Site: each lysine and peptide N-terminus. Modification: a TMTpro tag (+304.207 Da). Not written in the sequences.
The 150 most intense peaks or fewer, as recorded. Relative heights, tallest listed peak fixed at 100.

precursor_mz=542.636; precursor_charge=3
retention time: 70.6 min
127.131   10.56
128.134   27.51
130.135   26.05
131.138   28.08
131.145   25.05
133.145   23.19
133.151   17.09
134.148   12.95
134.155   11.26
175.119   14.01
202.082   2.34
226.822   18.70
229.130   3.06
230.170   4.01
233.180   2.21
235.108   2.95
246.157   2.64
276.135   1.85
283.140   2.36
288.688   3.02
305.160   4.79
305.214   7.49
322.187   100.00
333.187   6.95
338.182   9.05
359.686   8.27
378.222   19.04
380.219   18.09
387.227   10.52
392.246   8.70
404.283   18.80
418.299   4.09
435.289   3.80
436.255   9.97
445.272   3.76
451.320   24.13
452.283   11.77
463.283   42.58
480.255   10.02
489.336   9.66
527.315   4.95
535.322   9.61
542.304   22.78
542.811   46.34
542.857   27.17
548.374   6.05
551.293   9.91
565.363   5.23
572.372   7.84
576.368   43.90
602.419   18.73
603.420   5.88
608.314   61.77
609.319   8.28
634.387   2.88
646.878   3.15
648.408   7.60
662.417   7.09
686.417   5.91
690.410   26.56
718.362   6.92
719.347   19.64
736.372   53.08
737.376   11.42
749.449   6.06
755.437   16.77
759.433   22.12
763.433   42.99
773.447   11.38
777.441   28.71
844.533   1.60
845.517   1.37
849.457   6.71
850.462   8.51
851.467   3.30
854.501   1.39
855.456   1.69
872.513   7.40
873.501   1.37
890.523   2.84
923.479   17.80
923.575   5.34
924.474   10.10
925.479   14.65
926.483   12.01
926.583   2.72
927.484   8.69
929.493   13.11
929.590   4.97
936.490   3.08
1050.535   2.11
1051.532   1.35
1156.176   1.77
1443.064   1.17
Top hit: SALNSLQGAFSAR
Posterior probability: 99%
Elemental formula: C64[13C]7H117N19[15N]2O22; Calculated mass: 1624.8858 Da; Backbone bonds with an ion: 12 of 12; Stretches of unproven order: none
Fragment matches:
reporter: 127.131
reporter: 128.134
reporter: 130.135
reporter: 131.138
reporter: 131.145
reporter: 133.145
reporter: 133.151
reporter: 134.148
reporter: 134.155
y1: 175.119
int NS: 202.082
y2-NH3: 229.130
int FS: 235.108
y2: 246.157
int GAF: 276.135
tag ion: 305.214
y3: 333.187
y7-H2O++: 359.686
b1: 392.246
a2: 435.289
b2-H2O: 445.272
b2: 463.283
y4: 480.255
a3: 548.374
y5: 551.293
b3: 576.368
y6: 608.314
y6 iso1: 609.319
a4: 662.417
b4: 690.410
y7-H2O: 718.362
y7-NH3: 719.347
y7: 736.372
y7 iso1: 737.376
a5: 749.449
b5-H2O: 759.433
b5: 777.441
y8: 849.457
b6-H2O: 872.513
b6-NH3: 873.501
b6: 890.523
y9: 936.490
y10: 1050.535
y10 iso1: 1051.532

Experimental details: Proteolytic enzyme: trypsin. The mass spectrometer used for acquisition was Orbitrap Fusion Lumos.